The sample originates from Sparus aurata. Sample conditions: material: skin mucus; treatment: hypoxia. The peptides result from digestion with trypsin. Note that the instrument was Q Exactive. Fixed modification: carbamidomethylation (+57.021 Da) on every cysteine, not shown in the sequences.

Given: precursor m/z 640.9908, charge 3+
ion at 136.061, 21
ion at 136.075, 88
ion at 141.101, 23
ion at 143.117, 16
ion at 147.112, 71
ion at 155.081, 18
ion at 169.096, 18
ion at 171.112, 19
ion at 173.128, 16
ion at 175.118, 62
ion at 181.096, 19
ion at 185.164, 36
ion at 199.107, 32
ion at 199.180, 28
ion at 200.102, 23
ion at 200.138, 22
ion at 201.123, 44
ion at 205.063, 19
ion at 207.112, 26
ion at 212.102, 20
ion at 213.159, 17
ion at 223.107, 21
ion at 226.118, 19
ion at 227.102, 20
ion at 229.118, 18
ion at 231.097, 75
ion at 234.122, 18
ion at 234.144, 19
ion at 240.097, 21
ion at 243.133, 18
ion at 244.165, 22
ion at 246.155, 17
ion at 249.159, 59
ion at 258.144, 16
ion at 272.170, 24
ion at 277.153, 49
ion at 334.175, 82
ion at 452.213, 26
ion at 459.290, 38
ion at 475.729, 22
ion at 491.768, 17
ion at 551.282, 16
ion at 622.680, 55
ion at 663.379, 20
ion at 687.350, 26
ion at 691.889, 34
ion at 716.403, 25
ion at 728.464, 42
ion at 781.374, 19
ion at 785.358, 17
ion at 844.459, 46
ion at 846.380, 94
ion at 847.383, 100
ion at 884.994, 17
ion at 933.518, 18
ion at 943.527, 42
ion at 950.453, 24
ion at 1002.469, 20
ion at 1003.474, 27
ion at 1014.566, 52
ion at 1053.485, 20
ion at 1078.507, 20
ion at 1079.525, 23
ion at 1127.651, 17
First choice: M[Oxidation]GGNYGPTIAVQNEAVKR
Certainty: 0.99
Modified residues: oxidation on M1
Calculated mass: 1919.9523 Da
Mass error: -0.9 ppm
Matched intensity: 20%
Backbone bonds with an ion: 9 of 17
Source protein: Branched-chain-amino-acid aminotransferase (BCAT2, A0A671XD21)
Protein positions: 275-292
Species: Sparus aurata
Residues the ladder does not order: M1-G2, G3-Y5, P7-T8, N13-K17
Annotation:
ion	m/z
Imm-Y	136.075
y1	175.118
b2	205.063
y12²⁺	663.379
y13²⁺	691.889
y6	716.403
y7	844.459
y8	943.527
y9	1014.566
y10	1127.651